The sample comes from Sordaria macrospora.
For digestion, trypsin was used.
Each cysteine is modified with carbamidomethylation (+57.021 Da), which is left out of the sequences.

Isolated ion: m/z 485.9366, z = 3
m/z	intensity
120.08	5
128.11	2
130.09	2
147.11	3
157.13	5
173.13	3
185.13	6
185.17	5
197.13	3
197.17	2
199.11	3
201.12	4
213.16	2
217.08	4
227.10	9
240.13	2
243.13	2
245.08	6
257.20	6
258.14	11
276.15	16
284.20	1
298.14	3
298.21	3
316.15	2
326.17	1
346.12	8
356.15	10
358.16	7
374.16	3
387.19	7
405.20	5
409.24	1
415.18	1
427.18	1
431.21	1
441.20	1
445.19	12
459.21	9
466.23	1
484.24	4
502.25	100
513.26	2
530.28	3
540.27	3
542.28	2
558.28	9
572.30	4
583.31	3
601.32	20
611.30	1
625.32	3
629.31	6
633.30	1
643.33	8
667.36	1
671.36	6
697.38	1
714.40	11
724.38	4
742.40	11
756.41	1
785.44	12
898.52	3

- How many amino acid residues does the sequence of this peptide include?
  Length: 13 residues.

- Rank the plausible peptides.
  VTDEILALVPEEK
Probability correct: 99%

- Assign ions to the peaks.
  130.09: y(1)-NH3
147.11: y(1)
157.13: int LA-CO
173.13: a(2)
185.13: int LA
185.17: int LV-CO
197.13: int VP
199.11: int PE-CO
201.12: b(2)
213.16: int LV
217.08: int TD
227.10: int PE
243.13: int EI
245.08: int DE
258.14: y(2)-H2O
276.15: y(2)
284.20: int ALV
298.14: b(3)-H2O
298.21: int ILA
316.15: b(3)
326.17: int VPE
346.12: int TDE
356.15: int PEE
358.16: int DEI
387.19: y(3)-H2O
405.20: y(3)
427.18: b(4)-H2O
445.19: b(4)
459.21: int TDEI
484.24: y(4)-H2O
502.25: y(4)
540.27: b(5)-H2O
558.28: b(5)
583.31: y(5)-H2O
601.32: y(5)
671.36: b(6)
697.38: y(6)-NH3
714.40: y(6)
724.38: b(7)-H2O
742.40: b(7)
785.44: y(7)
898.52: y(8)

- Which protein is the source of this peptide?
  Poly(A) polymerase (SMACR_01938, A0A8S8ZM70), residues 201 to 213.